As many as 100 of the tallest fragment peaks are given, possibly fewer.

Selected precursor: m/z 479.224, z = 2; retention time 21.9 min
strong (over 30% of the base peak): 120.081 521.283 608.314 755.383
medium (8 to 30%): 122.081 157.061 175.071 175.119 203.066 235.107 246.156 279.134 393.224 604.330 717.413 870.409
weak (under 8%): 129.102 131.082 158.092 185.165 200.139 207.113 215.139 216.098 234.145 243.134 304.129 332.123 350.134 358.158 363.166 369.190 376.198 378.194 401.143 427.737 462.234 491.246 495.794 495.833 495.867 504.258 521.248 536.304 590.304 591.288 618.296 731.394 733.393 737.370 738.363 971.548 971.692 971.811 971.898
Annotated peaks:
175.119 y1+ +R
246.156 y2+ +A
393.224 y3+ +F
521.283 y4+ +Q
608.314 y5+ +S
755.383 y6+ +F
378.194 y6++
870.409 y7+ +D
203.066 b2+ +SD
350.134 b3+ +F
158.092 y1-NH3+
376.198 y3-NH3+
504.258 y4-NH3+
590.304 y5-H2O+
591.288 y5-NH3+
737.370 y6-H2O+
738.363 y6-NH3+
369.190 y6-H2O++
332.123 b3-H2O+
175.071 a2+
207.113 int. FS-CO
216.098 int. SQ
235.107 int. FS
363.166 int. FSQ
120.081 F immonium
Potential peptides:
- SDFSQFAR [0.99]
PTMs: none | Formula: C42H60N12O14 | Matched intensity: 75% | Bonds covered: 7 of 7 | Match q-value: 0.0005 | Source protein: Uncharacterized protein (SS50377_16001, V6LI05) | Location: 346-353

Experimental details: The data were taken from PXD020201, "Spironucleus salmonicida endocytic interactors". Source organism: Spironucleus salmonicida. Sample conditions: extract: native anti-HA co-immunoprecipitation eluate. The proteins had been digested by trypsin. The peptides were measured on Orbitrap Fusion Lumos.